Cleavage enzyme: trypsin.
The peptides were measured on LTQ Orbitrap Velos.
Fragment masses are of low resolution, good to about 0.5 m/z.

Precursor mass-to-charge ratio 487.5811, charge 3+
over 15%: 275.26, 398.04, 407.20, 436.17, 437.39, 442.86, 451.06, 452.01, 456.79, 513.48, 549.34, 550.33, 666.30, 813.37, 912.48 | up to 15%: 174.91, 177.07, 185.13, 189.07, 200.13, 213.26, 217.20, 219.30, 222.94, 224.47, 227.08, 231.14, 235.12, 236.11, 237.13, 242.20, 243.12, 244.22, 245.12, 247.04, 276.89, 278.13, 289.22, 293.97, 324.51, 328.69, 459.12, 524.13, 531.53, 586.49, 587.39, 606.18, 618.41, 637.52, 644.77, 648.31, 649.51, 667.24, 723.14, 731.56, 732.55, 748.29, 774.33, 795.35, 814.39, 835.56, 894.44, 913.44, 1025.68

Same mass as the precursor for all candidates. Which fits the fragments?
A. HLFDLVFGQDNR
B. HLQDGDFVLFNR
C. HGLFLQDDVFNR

Candidate B.

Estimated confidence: 0.99
Explained peaks:
289.22	y2
436.17	y3
549.34	y4
275.26	y4^2
666.30	b6
813.37	b7
407.20	b7^2
912.48	b8
456.79	b8^2
513.48	b9^2
894.44	b8-18
398.04	y6^2 or b7-18^2
648.31	y5 or b6-18
550.33	y4+i
667.24	b6+i
814.39	b7+i
913.44	b8+i